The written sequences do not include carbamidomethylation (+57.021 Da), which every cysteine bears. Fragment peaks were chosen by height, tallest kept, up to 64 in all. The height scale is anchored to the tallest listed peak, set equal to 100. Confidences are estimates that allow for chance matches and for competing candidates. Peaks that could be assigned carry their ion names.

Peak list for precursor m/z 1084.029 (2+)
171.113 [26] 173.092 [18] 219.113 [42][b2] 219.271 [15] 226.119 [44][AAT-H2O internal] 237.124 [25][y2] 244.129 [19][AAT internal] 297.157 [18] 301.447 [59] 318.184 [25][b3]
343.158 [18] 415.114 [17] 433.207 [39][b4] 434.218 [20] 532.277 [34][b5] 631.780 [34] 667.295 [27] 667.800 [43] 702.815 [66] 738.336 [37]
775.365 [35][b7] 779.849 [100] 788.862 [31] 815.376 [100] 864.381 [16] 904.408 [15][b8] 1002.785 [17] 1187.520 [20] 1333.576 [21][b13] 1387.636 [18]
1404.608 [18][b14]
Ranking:
1. AFVDVNEEGTEAAAATAAIVAF (prob. 0.90)
Modifications: none | Elemental formula: C96H147N23O34 | Theoretical neutral mass: 2166.0481 Da | Taxon: Danio rerio | Precursor neutral mass: 2166.043 Da | Stretches of unproven order: A1-F2, N6-E7, G9-A13, A15-V20, A21-F22

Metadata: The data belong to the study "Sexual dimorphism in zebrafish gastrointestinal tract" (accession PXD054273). organism=Danio rerio. Experimental condition: material: gastrointestinal tract. Digestion was done with trypsin. The instrument in this experiment was Q Exactive HF; ions were fragmented by HCD.